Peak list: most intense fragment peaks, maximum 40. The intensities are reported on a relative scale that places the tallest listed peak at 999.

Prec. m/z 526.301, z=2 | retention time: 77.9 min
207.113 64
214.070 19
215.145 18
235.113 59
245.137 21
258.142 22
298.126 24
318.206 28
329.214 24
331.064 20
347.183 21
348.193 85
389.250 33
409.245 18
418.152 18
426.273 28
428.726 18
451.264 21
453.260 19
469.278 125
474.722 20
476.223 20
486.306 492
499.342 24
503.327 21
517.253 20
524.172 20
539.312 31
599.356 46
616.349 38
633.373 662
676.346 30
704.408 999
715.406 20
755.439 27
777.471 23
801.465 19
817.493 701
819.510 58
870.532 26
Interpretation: SFLAFPTLR [99%]
Mods: none; Bond coverage: 5 of 8; Measured neutral mass: 1050.587 Da
Peak identities: {"207.113": "a2", "348.193": "b3", "389.250": "y3", "409.245": "y7++", "469.278": "y4-NH3", "486.306": "y4", "616.349": "y5-NH3", "633.373": "y5", "704.408": "y6", "817.493": "y7"}

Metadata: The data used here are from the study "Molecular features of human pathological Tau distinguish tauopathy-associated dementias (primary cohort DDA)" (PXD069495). Species of origin: Homo sapiens. Protease: trypsin. The mass spectrometer was timsTOF Pro.